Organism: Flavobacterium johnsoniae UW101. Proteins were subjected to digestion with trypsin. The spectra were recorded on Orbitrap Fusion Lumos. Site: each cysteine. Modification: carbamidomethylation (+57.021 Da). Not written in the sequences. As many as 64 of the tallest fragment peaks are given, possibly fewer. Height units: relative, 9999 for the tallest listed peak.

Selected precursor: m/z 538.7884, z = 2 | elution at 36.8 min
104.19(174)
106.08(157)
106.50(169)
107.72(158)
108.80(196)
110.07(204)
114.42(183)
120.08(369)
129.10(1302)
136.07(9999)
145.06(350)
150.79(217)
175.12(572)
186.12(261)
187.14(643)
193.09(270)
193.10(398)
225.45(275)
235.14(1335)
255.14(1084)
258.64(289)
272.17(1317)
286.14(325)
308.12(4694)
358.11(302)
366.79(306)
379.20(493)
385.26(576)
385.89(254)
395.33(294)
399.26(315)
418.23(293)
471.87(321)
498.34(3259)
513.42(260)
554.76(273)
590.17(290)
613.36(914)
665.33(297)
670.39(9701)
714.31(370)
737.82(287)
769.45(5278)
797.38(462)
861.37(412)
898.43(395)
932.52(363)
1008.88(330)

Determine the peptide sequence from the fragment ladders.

Converting the precursor at m/z 538.7884 (2+) to neutral mass gives 1075.562 Da.

y ladder, read from the C-terminal end, beginning with water plus a proton (19.018):
y1 175.12: +156.10 = R
y2 272.17: +97.05 = P
y3 385.26: +113.09 = L/I
y4 498.34: +113.08 = L/I
y5 613.36: +115.02 = D
y6 670.39: +57.03 = G
y7 769.45: +99.06 = V
y8 932.52: +163.07 = Y
What is left from the last y ion to MH+: 144.05 = a gap (could be G + S, in either order)

Stepping through the b ions from the N-terminus, beginning from a proton (1.007):
b2 145.06: +144.05 = a gap (could be G + S, in either order)
b3 308.12: +163.06 = Y

So far the sequence reads (144.05 Da)YVGDLLPR, with masses in place of the unread parts. L is written for L/I.

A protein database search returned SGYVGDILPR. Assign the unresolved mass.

The gap of 144.05 is SG, calculated 144.053.
The peptide's calculated mass is 1075.566 Da.

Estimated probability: 0.99
Peak assignments: 136.07 (Y immonium), 145.06 (b2), 175.12 (y1), 255.14 (y2-NH3), 272.17 (y2), 286.14 (int GDI), 308.12 (b3), 385.26 (y3), 498.34 (y4), 613.36 (y5), 670.39 (y6), 769.45 (y7), 932.52 (y8)